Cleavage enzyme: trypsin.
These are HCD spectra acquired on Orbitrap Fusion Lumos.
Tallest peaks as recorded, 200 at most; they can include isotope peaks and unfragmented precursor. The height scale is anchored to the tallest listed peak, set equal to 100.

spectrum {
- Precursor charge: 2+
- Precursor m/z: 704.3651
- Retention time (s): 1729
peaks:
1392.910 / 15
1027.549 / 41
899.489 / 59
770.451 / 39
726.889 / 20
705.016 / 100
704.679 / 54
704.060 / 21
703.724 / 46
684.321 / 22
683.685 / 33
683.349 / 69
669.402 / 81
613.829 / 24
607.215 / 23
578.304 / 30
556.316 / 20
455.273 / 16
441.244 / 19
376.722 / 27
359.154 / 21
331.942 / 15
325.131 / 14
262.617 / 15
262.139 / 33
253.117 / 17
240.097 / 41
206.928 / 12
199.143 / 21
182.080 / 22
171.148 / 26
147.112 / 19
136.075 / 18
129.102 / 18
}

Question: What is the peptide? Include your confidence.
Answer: RGQLTITEQQAY [confident, 99%]

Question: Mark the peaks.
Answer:
- immonium Y, 136.075
- y1, 182.080
- y2, 253.117
- int(TEQ), 359.154
- b7-H2O++, 376.722
- b8-H2O++, 441.244
- b4, 455.273
- b5, 556.316
- b10++, 578.304
- b11++, 613.829
- b6, 669.402
- b7, 770.451
- b8, 899.489
- b9, 1027.549

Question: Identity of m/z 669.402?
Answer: The peak at m/z 669.402 is assigned to b6, which represents the first 6 residues (RGQLTI), charge 1+.

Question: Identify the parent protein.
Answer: NADH:ubiquinone reductase (non-electrogenic) (ndh, A0QYD6), residues 423 to 434.

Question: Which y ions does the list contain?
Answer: y1 and y2.